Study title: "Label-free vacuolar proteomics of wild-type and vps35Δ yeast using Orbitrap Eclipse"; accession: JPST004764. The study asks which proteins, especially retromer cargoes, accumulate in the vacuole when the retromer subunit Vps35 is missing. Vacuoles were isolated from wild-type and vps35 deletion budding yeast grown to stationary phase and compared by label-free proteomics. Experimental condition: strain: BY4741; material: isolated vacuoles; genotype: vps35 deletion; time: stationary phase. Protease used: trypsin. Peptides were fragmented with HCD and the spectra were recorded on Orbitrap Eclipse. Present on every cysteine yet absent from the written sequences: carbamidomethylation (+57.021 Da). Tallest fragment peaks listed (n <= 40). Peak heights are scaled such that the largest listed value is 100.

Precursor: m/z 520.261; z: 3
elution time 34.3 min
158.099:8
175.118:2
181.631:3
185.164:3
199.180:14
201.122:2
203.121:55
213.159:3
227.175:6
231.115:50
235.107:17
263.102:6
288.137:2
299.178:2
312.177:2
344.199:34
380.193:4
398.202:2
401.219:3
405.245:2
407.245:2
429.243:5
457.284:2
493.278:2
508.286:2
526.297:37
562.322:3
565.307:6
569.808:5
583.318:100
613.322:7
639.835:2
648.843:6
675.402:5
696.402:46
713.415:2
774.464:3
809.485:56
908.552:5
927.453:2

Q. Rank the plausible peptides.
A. DFASSGGYVLHLHR 99%

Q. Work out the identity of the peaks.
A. 175.118 is y1 | 235.107 is a2 | 263.102 is b2 | 312.177 is y2 | 526.297 is y9 2+ | 562.322 is y4 | 569.808 is y10 2+ | 613.322 is y11 2+ | 639.835 is y12-H2O 2+ | 648.843 is y12 2+ | 675.402 is y5 | 774.464 is y6

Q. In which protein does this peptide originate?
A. Pentafunctional AROM polypeptide (ARO1, P08566), residues 984 to 997.

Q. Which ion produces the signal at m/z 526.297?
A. Ion y9 2+ is the peak at m/z 526.297: the last 9 residues (GGYVLHLHR), charge 2+.